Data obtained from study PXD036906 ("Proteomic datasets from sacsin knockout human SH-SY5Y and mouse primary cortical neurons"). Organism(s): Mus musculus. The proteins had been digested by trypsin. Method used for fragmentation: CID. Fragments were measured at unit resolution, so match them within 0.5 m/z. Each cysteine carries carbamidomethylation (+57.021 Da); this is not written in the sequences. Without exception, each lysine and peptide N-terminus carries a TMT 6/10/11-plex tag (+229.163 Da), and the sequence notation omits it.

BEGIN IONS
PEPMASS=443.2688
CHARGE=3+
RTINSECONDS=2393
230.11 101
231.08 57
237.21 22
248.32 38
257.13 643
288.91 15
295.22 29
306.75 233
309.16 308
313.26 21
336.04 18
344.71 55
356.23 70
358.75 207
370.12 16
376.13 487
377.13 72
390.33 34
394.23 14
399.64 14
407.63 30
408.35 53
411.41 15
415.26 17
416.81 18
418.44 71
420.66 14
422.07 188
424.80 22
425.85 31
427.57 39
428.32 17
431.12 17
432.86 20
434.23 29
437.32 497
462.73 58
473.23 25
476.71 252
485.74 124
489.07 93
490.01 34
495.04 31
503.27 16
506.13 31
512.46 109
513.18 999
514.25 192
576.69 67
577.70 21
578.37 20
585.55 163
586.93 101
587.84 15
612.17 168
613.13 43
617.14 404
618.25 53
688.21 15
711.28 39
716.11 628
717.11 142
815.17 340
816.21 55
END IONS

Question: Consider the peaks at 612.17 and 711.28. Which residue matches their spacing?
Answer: The distance between the peaks is 99.11, which fits the residue mass of valine (V), 99.07.

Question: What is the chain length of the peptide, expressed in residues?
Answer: Number of residues: 7.

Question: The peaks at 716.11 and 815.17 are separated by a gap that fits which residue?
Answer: The residue matching the gap of 99.06 is valine (V), residue mass 99.07.

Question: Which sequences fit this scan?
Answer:
  CVQVVHK	very strong

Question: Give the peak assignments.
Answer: 257.13 y2^2+, 306.75 y3^2+, 309.16 b3^2+, 356.23 y4^2+, 358.75 b4^2+, 376.13 y1, 377.13 y1 13C, 437.32 prec-H2O^3+, 476.71 b6^2+, 489.07 b2, 490.01 b2 13C, 513.18 y2, 514.25 y2 13C, 612.17 y3, 613.13 y3 13C, 617.14 b3, 618.25 b3 13C, 711.28 y4, 716.11 b4, 717.11 b4 13C, 815.17 b5, 816.21 b5 13C

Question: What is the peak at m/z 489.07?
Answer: Ion b2 is the peak at m/z 489.07: the first 2 residues (CV), charge 1+.

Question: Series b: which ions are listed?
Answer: b2, b3, b4, b5 and b6.

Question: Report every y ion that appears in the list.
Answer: y1, y2, y3 and y4.